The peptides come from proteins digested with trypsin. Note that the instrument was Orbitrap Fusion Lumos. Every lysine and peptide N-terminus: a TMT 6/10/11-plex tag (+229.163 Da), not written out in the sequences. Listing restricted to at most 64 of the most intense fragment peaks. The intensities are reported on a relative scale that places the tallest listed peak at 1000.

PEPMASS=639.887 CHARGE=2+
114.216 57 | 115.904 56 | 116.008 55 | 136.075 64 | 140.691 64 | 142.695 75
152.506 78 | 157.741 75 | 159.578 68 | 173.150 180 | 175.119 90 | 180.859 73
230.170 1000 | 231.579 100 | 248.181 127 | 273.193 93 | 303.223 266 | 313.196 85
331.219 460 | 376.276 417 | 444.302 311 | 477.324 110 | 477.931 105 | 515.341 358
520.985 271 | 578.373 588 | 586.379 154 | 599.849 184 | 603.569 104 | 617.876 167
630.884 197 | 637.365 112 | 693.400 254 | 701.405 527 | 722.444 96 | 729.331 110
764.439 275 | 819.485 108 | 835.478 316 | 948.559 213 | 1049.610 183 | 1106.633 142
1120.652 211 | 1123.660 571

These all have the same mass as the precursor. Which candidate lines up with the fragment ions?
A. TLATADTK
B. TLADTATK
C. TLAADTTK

C - TLAADTTK. A count of matched b and y ions gives 8 for A, 8 for B and 12 for C.

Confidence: 99%
Explained peaks: 230.170 is cleaved tag; 303.223 is a1; 331.219 is b1; 376.276 is y1; 444.302 is b2; 477.324 is y2; 515.341 is b3; 578.373 is y3; 586.379 is b4; 630.884 is p-H2O(2+); 693.400 is y4; 701.405 is b5; 764.439 is y5; 835.478 is y6; 948.559 is y7